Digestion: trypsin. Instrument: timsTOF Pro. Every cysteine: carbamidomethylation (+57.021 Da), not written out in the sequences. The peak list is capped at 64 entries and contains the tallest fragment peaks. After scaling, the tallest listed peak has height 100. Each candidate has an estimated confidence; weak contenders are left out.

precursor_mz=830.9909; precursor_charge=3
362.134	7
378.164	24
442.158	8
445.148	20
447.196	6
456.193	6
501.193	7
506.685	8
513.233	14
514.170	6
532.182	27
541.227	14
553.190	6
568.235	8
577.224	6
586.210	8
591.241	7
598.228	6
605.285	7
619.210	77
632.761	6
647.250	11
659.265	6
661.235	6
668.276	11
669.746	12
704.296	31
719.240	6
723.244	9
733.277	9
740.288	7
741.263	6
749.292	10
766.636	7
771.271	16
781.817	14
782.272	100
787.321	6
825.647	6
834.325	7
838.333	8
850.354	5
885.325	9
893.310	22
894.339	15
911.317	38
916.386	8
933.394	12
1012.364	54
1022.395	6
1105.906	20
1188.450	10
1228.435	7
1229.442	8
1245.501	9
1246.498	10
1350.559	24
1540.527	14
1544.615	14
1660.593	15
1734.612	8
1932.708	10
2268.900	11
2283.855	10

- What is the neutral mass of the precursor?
  Multiplying (m/z − 1.00728) by 3 gives a neutral mass of 2489.951 Da.

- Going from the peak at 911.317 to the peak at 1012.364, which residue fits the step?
  Difference 101.047, in line with threonine (T) (residue mass 101.048).

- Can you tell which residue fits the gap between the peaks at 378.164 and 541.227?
  The observed gap, 163.063, agrees with the residue mass of tyrosine (Y), 163.063.

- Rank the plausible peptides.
  VYDYYQTSDQSETEYSSHCE (confidence 0.99)

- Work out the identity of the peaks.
  445.15 y3+ +HCE, 532.18 y4+ +S, 619.21 y5+ +S, 782.27 y6+ +Y, 911.32 y7+ +E, 1012.36 y8+ +T, 506.69 y8++, 1228.44 y10+ +SE, 894.34 y15++, 378.16 b3+ +VYD, 541.23 b4+ +Y, 704.30 b5+ +Y, 933.39 b7+ +QT, 514.17 y4-H2O+, 893.31 y7-H2O+, 669.75 y11-H2O++, 771.27 y13-NH3++, 885.33 y15-H2O++, 1932.71 y16-H2O+, 1105.91 y18-H2O++, 1245.50 b10-H2O+, 513.23 a4+, 442.16 int YDY, 1229.44 y10+ 13C, 1246.50 b10-H2O+ 13C